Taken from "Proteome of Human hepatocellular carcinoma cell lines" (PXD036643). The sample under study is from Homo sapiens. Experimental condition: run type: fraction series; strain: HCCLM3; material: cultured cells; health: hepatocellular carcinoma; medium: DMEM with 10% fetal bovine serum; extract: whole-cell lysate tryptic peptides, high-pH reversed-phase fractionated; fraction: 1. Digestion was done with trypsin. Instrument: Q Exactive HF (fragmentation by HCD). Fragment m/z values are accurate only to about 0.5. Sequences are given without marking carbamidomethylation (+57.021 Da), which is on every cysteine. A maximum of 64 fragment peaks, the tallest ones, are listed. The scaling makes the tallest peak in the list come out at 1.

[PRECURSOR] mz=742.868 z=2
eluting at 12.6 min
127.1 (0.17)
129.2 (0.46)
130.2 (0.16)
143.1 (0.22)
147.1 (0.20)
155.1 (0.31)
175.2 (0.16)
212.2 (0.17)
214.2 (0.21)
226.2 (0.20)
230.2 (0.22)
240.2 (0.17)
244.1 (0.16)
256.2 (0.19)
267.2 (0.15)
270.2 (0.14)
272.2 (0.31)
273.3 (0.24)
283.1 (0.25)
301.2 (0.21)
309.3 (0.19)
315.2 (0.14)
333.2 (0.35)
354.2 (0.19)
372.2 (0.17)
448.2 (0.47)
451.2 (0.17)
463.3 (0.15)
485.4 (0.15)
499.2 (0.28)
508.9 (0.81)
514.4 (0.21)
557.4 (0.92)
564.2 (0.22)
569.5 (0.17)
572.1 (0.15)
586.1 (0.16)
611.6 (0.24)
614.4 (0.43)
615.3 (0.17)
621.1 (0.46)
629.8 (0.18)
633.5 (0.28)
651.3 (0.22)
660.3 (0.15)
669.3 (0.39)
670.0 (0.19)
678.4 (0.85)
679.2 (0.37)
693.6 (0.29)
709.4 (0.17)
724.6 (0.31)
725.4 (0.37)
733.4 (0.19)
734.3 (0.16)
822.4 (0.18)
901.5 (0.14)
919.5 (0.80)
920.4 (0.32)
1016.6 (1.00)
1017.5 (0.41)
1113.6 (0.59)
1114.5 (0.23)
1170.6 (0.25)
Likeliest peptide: AAATGPPPGNTSSTQK, 99%
Modified residues: none
Molecular formula: C61H101N19O24
Calculated monoisotopic mass: 1483.7267 Da
Explained intensity: 43%
Cleavages seen: 10 of 15
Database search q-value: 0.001
Taxon: Homo sapiens
Neutral mass: 1483.721 Da
Peptide ends: one end was not made by the enzyme
Order not fixed by the main ion series: G9-N10, T11-S12, S13-Q15
Peak annotations:
127.1 (0.17) "none"
129.2 (0.46) "y1-H2O+"
130.2 (0.16) "none"
143.1 (0.22) "b2+"
147.1 (0.20) "y1+"
155.1 (0.31) "none"
175.2 (0.16) "none"
212.2 (0.17) "none"
214.2 (0.21) "b3+"
226.2 (0.20) "none"
230.2 (0.22) "none"
240.2 (0.17) "none"
244.1 (0.16) "none"
256.2 (0.19) "none"
267.2 (0.15) "none"
270.2 (0.14) "none"
272.2 (0.31) "none"
273.3 (0.24) "none"
283.1 (0.25) "none"
301.2 (0.21) "none"
309.3 (0.19) "none"
315.2 (0.14) "b4+"
333.2 (0.35) "none"
354.2 (0.19) "b5-H2O+"
372.2 (0.17) "b5+"
448.2 (0.47) "none"
451.2 (0.17) "b6-H2O+"
463.3 (0.15) "y4+"
485.4 (0.15) "none"
499.2 (0.28) "none"
508.9 (0.81) "y10++"
514.4 (0.21) "none"
557.4 (0.92) "y11++"
564.2 (0.22) "none"
569.5 (0.17) "none"
572.1 (0.15) "none"
586.1 (0.16) "y12++"
611.6 (0.24) "none"
614.4 (0.43) "none"
615.3 (0.17) "none"
621.1 (0.46) "none"
629.8 (0.18) "none"
633.5 (0.28) "none"
651.3 (0.22) "y6+"
660.3 (0.15) "none"
669.3 (0.39) "none"
670.0 (0.19) "none"
678.4 (0.85) "none"
679.2 (0.37) "none"
693.6 (0.29) "none"
709.4 (0.17) "none"
724.6 (0.31) "none"
725.4 (0.37) "none"
733.4 (0.19) "none"
734.3 (0.16) "none"
822.4 (0.18) "y8+"
901.5 (0.14) "y9-H2O+"
919.5 (0.80) "y9+"
920.4 (0.32) "y9+ isotope"
1016.6 (1.00) "y10+"
1017.5 (0.41) "y10+ isotope"
1113.6 (0.59) "y11+"
1114.5 (0.23) "y11+ isotope"
1170.6 (0.25) "y12+"